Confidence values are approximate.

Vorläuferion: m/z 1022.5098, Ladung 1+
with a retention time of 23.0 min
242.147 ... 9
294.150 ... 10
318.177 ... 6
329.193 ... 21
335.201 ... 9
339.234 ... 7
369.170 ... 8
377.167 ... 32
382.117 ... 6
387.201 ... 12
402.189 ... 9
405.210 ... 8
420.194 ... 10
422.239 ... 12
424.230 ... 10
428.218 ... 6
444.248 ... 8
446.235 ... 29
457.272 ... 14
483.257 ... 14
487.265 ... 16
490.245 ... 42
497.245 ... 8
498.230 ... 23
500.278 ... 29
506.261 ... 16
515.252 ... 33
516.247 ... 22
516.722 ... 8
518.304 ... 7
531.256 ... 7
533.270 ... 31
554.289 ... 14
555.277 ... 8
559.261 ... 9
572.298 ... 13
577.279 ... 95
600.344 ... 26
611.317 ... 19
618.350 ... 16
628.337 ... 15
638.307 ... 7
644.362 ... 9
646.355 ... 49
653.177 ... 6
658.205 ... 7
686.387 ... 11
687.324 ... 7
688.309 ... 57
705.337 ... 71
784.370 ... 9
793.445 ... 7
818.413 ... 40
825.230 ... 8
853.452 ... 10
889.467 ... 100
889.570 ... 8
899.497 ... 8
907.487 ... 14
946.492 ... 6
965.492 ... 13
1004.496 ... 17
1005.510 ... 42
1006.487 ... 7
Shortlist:
* GFIQSLKDD (0.99)
Monoisotopic mass: 1021.5080 Da | Error: -5.4 ppm | Backbone bonds with an ion: 7 of 8 | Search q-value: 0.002 | Protein match: Immunoglobulin G-binding protein A (spa, P38507) | Neutral mass: 1021.503 Da | Residues whose order the peaks leave open: K7-D8
Fragment annotation: 377.167 y3, 490.245 y4, 577.279 y5, 705.337 y6, 818.413 y7, 965.492 y8, 318.177 b3, 446.235 b4, 533.270 b5, 646.355 b6, 889.467 b8, 559.261 y5-H2O, 687.324 y6-H2O, 688.309 y6-NH3, 428.218 b4-H2O, 515.252 b5-H2O, 516.247 b5-NH3, 628.337 b6-H2O, 618.350 a6, 1004.496 precursor-H2O, 1005.510 precursor-NH3, 242.147 internal IQ, 444.248 internal SLKD, 457.272 internal QSLK

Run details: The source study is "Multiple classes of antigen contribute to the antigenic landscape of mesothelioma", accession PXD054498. Species sampled: Homo sapiens. Prep note: protease digestion skipped. The spectra were recorded on Bruker Daltonics timsTOF series.